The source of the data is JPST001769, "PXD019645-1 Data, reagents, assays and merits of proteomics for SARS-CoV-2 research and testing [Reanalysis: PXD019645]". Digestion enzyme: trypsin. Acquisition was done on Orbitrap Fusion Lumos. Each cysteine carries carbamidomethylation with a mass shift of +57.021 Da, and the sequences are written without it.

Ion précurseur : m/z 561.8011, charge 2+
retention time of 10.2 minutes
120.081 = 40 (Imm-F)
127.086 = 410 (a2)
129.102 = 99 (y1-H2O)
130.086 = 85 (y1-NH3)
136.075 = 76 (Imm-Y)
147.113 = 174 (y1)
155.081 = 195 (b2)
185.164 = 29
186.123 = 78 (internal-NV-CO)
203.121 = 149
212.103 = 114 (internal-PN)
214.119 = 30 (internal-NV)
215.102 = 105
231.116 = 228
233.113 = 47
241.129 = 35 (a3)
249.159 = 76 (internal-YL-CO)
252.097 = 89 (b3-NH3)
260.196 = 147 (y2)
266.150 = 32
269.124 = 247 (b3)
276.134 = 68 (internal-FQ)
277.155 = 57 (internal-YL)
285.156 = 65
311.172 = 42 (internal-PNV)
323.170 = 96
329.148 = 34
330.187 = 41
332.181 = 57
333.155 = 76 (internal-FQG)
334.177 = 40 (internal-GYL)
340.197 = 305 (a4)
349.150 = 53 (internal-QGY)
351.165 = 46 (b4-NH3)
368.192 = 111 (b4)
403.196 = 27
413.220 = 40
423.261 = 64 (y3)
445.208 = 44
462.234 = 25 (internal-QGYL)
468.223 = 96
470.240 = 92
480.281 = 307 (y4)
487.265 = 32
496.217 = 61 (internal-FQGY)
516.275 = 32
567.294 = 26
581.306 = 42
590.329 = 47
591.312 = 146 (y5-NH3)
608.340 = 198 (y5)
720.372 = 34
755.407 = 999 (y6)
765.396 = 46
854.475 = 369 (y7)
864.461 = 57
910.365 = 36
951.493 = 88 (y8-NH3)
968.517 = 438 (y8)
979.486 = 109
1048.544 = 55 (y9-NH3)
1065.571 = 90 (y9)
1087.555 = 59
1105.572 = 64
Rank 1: GPNVFQGYLK
Confidence: 0.99
Alternatives: none in contention
PTMs: none
Formula: C53H79N13O14
Calculated monoisotopic mass: 1121.5869 Da
Cleavages seen: 9 of 9
Observed mass: 1121.588 Da